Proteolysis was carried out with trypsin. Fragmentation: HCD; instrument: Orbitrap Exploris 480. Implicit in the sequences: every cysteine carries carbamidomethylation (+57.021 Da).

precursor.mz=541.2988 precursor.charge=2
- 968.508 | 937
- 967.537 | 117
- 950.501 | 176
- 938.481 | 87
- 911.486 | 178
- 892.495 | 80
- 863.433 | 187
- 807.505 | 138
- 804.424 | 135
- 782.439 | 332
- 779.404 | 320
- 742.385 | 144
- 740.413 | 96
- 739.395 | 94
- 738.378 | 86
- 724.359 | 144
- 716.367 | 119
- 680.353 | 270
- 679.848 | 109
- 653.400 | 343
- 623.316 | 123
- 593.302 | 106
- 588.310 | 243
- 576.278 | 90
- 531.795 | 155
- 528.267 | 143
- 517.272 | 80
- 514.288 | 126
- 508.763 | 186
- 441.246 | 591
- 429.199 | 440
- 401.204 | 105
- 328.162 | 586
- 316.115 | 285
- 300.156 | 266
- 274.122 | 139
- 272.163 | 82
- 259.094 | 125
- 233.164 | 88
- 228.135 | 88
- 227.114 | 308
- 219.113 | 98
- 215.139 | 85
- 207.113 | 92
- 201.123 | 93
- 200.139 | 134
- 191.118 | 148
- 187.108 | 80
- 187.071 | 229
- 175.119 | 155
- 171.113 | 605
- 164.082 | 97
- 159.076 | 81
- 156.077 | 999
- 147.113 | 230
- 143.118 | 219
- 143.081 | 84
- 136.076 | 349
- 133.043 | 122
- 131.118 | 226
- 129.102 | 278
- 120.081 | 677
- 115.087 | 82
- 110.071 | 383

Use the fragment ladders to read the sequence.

A precursor at m/z 541.2988 with charge 2+ means a neutral mass of 1080.583 Da.

y series, C-terminal residue first, counted from water plus a proton (19.018):
y1 156.077: +137.059 = H
y2 227.114: +71.037 = A
y3 328.162: +101.048 = T
y4 441.246: +113.084 = L/I
y6 653.400: +212.154 = perhaps L/I + V (order unknown)
y7 782.439: +129.039 = E
y8 911.486: +129.047 = E
y9 968.508: +57.022 = G
Final y -> MH+: 113.08 = L/I

b series, N-terminal residue first, counted from a proton (1.007):
b2 171.113: +170.106 = perhaps A + V, or G + L/I (order unknown)
b3 300.156: +129.043 = E
b4 429.199: +129.043 = E

Reading, N- to C-terminus: LGEE[gap 212.154]LTAH (unresolved stretches are given as masses). L stands for leucine or isoleucine, which have the same mass.

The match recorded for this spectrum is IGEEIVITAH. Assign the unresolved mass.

IV accounts for the 212.154 gap (calc. 212.152).
Calculated mass 1080.582 Da; observed 1080.583 Da.

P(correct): 99%
Ions assigned: y1 = 156.077, y2 = 227.114, y3 = 328.162, y4 = 441.246, y6 = 653.400, y7 = 782.439, y8 = 911.486, y9 = 968.508, b2 = 171.113, b3 = 300.156, b4 = 429.199, y9-H2O = 950.501, a2 = 143.118, a3 = 272.163, a4 = 401.204, int(GE-CO) = 159.076, int(GE) = 187.071, int(IT) = 215.139, int(EE) = 259.094, int(GEE) = 316.115, H immonium = 110.071